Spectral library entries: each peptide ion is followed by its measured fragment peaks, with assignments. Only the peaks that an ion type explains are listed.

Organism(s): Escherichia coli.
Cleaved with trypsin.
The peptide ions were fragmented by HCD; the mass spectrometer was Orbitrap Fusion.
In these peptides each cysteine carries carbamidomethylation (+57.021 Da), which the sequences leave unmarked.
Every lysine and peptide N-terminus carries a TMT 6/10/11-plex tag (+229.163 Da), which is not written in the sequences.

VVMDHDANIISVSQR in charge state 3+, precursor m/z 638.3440
(110.071, 21) immonium H
(175.119, 9) y1
(216.098, 3) int SQ
(253.093, 6) int DH
(286.151, 3) y2-NH3
(329.245, 7) b1
(373.183, 6) y3-NH3
(390.209, 5) y3
(397.218, 3) b5-H2O++
(406.223, 23) b5++
(428.313, 9) b2
(454.732, 9) b6-H2O++
(463.737, 100) b6++
(489.278, 4) y4
(490.250, 4) b7-H2O++
(499.255, 31) b7++
(547.271, 6) b8-H2O++
(547.765, 7) b8-NH3++
(556.277, 41) b8++
(559.354, 7) b3
(576.310, 29) y5
(612.819, 7) b9++
(674.380, 58) b4
(689.393, 38) y6
(802.477, 12) y7
(811.439, 3) b5
(899.494, 2) y8-NH3
(916.520, 16) y8
(926.465, 3) b6
(987.556, 14) y9
(1102.583, 10) y10
ID confidence: secure

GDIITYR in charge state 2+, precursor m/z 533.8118
(112.087, 6) immonium R-NH3
(136.076, 49) immonium Y
(158.092, 25) y1-NH3
(175.119, 100) y1
(237.123, 26) int TY-CO
(265.118, 13) int TY
(321.156, 36) y2-NH3
(338.182, 15) y2
(422.203, 18) y3-NH3
(439.230, 11) y3
(524.806, 19) p-H2O++
(552.314, 13) y4
(628.393, 93) b4
(665.398, 89) y5
(711.430, 45) b5-H2O
(729.440, 63) b5
(780.425, 9) y6
(864.509, 8) a6
(874.493, 7) b6-H2O
(892.503, 9) b6
ID confidence: secure